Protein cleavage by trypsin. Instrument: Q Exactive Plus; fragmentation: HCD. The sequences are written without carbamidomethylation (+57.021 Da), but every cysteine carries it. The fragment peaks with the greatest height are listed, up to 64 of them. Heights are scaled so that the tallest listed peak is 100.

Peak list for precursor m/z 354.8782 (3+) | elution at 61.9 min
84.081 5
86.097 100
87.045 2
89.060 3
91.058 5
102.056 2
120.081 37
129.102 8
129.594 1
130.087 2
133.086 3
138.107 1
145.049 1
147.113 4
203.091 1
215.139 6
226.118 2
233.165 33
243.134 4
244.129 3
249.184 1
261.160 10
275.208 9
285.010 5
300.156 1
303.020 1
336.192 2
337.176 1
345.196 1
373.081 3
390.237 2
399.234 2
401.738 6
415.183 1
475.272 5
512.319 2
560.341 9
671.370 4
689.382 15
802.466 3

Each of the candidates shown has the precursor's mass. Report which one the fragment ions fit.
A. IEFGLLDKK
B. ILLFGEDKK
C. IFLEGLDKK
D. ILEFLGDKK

C. Matched b and y ions stand at 6 for A, 5 for B, 11 for C and 6 for D.

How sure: high
Peak labels:
imm(K-NH3)	84.081
imm(L/I)	86.097
imm(E)	102.056
imm(F)	120.081
y1-H2O	129.102
y2-NH3++	129.594
y1-NH3	130.087
y2++	138.107
y1	147.113
LE-CO internal	215.139
a2	233.165
LE internal	243.134
DK internal	244.129
b2	261.160
y2	275.208
LEG internal	300.156
y6-H2O++	336.192
y6++	345.196
y3	390.237
y7++	401.738
EGLD internal	415.183
y8++	475.272
y5	560.341
y6-H2O	671.370
y6	689.382
y7	802.466